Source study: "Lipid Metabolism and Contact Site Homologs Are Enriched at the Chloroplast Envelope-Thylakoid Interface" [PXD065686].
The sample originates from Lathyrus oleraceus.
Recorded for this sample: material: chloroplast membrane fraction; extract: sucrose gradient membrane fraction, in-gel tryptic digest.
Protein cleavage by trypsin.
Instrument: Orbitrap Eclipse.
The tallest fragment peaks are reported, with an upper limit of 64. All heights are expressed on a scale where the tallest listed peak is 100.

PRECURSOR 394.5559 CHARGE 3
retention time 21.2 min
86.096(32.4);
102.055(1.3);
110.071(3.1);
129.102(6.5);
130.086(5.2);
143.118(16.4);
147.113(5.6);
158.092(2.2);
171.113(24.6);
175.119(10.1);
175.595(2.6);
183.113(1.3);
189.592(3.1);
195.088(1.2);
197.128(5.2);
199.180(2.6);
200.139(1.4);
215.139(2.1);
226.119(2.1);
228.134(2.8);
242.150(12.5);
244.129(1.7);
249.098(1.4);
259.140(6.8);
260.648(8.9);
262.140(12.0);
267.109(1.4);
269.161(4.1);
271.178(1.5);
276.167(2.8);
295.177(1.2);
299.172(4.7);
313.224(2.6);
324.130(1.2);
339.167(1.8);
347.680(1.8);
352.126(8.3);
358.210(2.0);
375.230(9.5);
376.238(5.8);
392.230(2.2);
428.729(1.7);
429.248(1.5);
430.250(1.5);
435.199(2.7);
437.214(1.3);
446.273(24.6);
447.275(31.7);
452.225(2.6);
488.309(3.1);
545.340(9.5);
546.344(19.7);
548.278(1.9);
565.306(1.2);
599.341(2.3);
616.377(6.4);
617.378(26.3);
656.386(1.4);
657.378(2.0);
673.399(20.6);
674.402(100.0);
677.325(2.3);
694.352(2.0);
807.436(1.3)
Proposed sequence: KEHGIELIDK, very high
PTMs: none | Chemical formula: C52H88N14O17 | Precursor error: +0.6 ppm | Matched intensity: 19% | Bond coverage: 6 of 9 | Neutral mass: 1180.646 Da | Order not fixed by the main ion series: K1-G4
Peak labels:
imm. L/I	86.096
y2	262.140
y1-18	129.102
y1	147.113
y1-17	130.086
imm. H	110.071
y4	488.309
b3-17(2+)	189.592
b4-17	435.199
b4	452.225
b6-17	677.325
y5-18	599.341
b6	694.352
b5-17	548.278
b6-17(2+)	339.167
b6(2+)	347.680
y2-18	244.129
imm. E	102.055
b7	807.436
b5	565.306
Likely also present: IGAVAVTR, 2+, precursor 393.75. Ions: b2 171.113, y1 175.119, b3 242.150, y2 276.167, y4 446.273, y5 545.340, y6 616.377, y7 673.399